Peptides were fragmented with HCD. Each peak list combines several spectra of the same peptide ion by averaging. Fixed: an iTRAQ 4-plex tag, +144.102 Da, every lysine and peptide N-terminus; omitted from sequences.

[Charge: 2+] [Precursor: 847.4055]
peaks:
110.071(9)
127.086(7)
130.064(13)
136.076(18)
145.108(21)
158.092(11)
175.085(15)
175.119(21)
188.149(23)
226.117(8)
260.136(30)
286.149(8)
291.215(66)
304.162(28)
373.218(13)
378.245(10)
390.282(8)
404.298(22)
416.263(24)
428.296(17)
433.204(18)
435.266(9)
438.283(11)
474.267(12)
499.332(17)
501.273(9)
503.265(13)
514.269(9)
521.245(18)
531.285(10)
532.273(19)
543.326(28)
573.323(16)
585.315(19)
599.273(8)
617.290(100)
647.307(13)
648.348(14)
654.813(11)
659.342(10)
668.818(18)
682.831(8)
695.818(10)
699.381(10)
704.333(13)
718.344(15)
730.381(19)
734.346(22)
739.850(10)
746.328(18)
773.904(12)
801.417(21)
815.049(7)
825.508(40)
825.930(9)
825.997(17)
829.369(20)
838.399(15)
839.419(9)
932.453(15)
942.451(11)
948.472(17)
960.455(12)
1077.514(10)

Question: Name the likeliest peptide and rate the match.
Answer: DLEDETLW(+15.99)VEER - confident, 99%

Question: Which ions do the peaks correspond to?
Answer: y1 = 175.119; y2 = 304.162; y3 = 433.204; y4 = 532.273; y5 = 734.346; y7 = 948.472; y8 = 1077.514; b1 = 260.136; b2 = 373.218; b4 = 617.290; b5 = 746.328; b7 = 960.455; y1-17 = 158.092; y2-18 = 286.149; y4-18 = 514.269; b4-18 = 599.273; b6-18 = 829.369; b7-18 = 942.451; a3 = 474.267; a5 = 718.344; p-18(2+) = 838.399; cleaved tag = 145.108

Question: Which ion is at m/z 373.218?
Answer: The ion observed at m/z 373.218 is b2. It represents the first 2 residues (DL), charge 1+.